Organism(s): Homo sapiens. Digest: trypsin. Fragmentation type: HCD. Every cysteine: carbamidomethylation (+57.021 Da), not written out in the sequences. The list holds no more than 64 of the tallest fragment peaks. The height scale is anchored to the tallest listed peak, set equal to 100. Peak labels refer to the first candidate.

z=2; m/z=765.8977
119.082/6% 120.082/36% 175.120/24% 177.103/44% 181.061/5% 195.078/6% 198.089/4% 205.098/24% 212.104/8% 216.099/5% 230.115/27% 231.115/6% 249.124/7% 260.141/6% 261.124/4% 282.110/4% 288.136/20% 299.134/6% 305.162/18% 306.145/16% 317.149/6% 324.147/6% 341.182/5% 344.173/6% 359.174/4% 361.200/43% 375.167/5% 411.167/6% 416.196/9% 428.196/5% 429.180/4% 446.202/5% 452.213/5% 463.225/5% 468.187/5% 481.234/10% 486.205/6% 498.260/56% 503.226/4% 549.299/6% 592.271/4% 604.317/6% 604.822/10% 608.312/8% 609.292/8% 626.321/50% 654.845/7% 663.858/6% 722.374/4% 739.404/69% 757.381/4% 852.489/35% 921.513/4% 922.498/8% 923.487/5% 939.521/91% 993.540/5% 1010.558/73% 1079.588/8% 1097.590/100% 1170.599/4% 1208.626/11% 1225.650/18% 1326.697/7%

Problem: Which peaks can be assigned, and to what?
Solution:
y9+ 1097.590
y7+ 939.521
y8+ 1010.558
y5+ 739.404
y3+ 498.260
y4+ 626.321
a2+ 177.103
y2+ 361.200
F immonium 120.082
y6+ 852.489
int TQ 230.115
y1+ 175.120
b2+ 205.098
b3-H2O+ 288.136
y10+ 1225.650
b3+ 306.145
y10-NH3+ 1208.626
y3-NH3+ 481.234
b4-H2O+ 416.196
y4-NH3+ 609.292
y7-NH3+ 922.498
y9-H2O+ 1079.588
y4-H2O+ 608.312
int TQ-H2O 212.104
y11-H2O++ 654.845
int FT 249.124
y11+ 1326.697
int TQS-H2O 299.134
y2-NH3+ 344.173
y11++ 663.858
y9++ 549.299
int TQS 317.149
int HW 324.147
int FT-H2O 231.115
y8-NH3+ 993.540
int QS 216.099
y5-NH3+ 722.374
y7-H2O+ 921.513
b11+ 1170.599
precursor-NH3++ 757.381
int QS-H2O 198.089
b6+ 592.271
b5-H2O+ 503.226

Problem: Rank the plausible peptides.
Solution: GFTQSASLLQHWR (0.99)

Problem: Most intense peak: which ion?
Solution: Ion: y9+. m/z: 1097.590. Corresponds to the last 9 residues (SASLLQHWR), charge 1+.